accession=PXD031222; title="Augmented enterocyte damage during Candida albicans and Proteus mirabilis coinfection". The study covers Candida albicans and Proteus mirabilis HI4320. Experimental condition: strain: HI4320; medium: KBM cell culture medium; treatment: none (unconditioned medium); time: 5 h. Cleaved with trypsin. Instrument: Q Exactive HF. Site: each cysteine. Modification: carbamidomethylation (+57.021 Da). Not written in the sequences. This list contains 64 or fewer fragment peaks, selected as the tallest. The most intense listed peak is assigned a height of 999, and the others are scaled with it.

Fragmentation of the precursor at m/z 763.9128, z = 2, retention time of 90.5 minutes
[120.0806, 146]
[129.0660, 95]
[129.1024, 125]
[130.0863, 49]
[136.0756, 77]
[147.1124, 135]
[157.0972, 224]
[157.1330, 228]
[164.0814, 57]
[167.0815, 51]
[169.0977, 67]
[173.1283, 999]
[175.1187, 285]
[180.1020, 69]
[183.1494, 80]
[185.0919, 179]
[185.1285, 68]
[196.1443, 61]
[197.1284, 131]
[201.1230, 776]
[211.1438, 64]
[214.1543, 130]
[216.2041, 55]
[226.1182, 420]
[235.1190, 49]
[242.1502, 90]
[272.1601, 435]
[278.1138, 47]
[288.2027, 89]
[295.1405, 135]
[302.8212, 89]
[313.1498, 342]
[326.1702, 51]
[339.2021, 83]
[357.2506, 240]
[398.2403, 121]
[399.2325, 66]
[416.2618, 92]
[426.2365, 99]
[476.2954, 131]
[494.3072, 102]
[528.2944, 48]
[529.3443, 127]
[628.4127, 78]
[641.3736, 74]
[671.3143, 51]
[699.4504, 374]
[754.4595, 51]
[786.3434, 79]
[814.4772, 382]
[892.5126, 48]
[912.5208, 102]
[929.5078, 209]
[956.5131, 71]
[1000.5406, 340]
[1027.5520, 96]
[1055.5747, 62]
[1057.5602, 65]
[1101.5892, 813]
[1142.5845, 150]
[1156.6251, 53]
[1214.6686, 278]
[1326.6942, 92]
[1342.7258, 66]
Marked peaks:
175.1187	y1 +R
288.2027	y2 +L
416.2618	y3 +Q
529.3443	y4 +I
628.4127	y5 +V
699.4504	y6 +A
814.4772	y7 +D
929.5078	y8 +D
1000.5406	y9 +A
1101.5892	y10 +T
1214.6686	y11 +I
1342.7258	y12 +Q
185.0919	b2 +SP
313.1498	b3 +Q
426.2365	b4 +I
399.2325	y3-NH3
167.0815	b2-H2O
295.1405	b3-H2O
157.0972	a2
398.2403	a4
214.1543	internal QI-CO
226.1182	internal PQ
242.1502	internal QI
339.2021	internal PQI
Peptide call: SPQITADDAVIQLR
Match probability: 99%
PTMs: none | Formula: C65H111N19O23 | Error: +0.7 ppm | Explained intensity: 48% | Cleavages seen: 12 of 13 | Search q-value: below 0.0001 | Source protein: Nicotinate phosphoribosyltransferase (pncB, B4EVC0) | Protein positions: 139-152 | Species: Proteus mirabilis